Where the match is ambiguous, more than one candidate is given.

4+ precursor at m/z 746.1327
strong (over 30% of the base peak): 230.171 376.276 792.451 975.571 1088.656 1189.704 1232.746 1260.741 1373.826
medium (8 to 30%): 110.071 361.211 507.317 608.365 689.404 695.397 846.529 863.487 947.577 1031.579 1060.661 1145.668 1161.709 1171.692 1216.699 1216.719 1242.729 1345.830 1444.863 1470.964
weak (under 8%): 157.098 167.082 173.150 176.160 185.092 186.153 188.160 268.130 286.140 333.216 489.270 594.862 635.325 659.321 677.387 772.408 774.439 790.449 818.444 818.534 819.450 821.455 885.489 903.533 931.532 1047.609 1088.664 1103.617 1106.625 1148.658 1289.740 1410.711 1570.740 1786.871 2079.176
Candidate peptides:
1. [TMT6plex]-FGEC[Carbamidomethyl]SNK[TMT6plex]EC[Carbamidomethyl]PFLHIDPESK[TMT6plex], 60%
2. something else, 40%
Neutral mass: 2980.502 Da
Fragment assignments:
110.071: imm(H)
230.171: intact tag
376.276: y1
689.404: y4
1410.711: b8
1570.740: b9

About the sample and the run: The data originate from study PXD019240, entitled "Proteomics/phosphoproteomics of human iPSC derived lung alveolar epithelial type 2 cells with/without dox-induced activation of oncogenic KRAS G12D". The sample was prepared from Homo sapiens. Sample conditions: strain: iPSC line with NKX2-1 GFP and SFTPC tdTomato reporters; material: iPSC-derived alveolar epithelial type 2 cells; genotype: doxycycline-inducible KRAS G12D in AAVS1; extract: whole proteome; tmt mix: doxycycline vs vehicle. Proteolysis: trypsin. The peptides were measured on Q Exactive HF-X. These are deconvoluted peaks, so an ion of higher charge, the precursor included, can appear at its 1+ m/z.